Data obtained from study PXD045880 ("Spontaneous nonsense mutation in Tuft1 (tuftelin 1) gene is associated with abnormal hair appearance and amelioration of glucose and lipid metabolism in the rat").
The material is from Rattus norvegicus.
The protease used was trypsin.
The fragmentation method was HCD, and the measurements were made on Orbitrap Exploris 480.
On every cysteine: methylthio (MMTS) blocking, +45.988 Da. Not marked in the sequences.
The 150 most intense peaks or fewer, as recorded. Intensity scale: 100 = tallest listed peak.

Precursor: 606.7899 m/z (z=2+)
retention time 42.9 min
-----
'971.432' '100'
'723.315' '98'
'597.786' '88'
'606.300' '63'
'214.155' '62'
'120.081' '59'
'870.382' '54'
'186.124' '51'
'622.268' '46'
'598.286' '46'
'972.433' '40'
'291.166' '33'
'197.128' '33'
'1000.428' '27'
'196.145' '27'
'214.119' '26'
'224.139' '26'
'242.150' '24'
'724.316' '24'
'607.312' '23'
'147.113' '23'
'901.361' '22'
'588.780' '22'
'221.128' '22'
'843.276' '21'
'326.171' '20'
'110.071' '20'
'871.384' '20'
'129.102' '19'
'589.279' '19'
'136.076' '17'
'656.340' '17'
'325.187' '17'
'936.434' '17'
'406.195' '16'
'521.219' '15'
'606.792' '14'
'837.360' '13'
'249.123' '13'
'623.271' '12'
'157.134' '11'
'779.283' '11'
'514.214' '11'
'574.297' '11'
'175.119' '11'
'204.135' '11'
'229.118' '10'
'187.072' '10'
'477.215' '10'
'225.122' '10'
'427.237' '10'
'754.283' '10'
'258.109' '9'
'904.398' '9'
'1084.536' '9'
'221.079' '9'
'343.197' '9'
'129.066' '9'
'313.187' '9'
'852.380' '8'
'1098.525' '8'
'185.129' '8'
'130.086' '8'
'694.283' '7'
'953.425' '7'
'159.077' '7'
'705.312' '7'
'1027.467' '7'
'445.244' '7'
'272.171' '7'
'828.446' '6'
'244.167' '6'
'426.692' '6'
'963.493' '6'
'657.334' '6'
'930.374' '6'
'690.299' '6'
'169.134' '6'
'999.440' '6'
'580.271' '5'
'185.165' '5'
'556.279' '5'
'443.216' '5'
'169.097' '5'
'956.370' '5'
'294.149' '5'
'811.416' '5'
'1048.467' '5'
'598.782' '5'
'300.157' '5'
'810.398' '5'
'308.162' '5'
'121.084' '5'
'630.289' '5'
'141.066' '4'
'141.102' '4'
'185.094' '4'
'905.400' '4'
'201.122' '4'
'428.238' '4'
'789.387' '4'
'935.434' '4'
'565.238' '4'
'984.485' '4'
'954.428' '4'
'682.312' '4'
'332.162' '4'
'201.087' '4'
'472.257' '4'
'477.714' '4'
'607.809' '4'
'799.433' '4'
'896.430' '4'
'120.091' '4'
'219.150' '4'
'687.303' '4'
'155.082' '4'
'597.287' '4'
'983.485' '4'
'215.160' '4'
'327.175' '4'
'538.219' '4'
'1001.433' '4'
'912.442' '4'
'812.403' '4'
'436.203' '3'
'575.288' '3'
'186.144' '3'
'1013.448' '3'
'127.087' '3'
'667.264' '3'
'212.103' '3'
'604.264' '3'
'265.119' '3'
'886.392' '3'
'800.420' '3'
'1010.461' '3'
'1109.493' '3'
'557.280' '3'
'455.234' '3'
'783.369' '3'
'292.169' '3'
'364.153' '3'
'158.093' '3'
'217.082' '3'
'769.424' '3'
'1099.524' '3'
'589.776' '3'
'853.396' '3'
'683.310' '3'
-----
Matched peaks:
  971.432 y9
  723.315 y7
  597.786 precursor-18(2+)
  214.155 a2
  120.081 Imm-F
  870.382 y8
  186.124 y2-18
  622.268 y6
  598.286 precursor-18(2+) iso1
  972.433 y9 iso1
  291.166 y3
  224.139 b2-18
  242.150 b2
  724.316 y7 iso1
  147.113 y1
  221.128 internal TF-28
  326.171 b3-17
  871.384 y8 iso1
  129.102 y1-18
  325.187 b3-18
  406.195 y4
  521.219 y5
  606.792 precursor(2+)
  249.123 internal TF
  623.271 y6 iso1
  204.135 y2
  477.215 y9-18(2+)
  225.122 b2-17
  904.398 b8-18
  343.197 b3
  852.380 y8-18
  130.086 y1-17
  953.425 y9-18
  705.312 y7-18
  426.692 y8-18(2+)
  1048.467 b10-18
  598.782 precursor-18(2+) iso2
  121.084 Imm-F iso1
  905.400 b8-18 iso1
  954.428 y9-18 iso1
  472.257 b4-18
  477.714 y9-18(2+) iso1
  215.160 a2 iso1
  327.175 b3-17 iso1
  292.169 y3 iso1
  217.082 internal TD
Best candidate: QLTFTTDDSGK
Confidence in the match: 99%
Mods: none | Theoretical neutral mass: 1211.5670 Da | Cleavages seen: 9 of 10 | Protein's organism: Rattus norvegicus | Observed mass: 1211.565 Da | Order not fixed by the main ion series: Q1-L2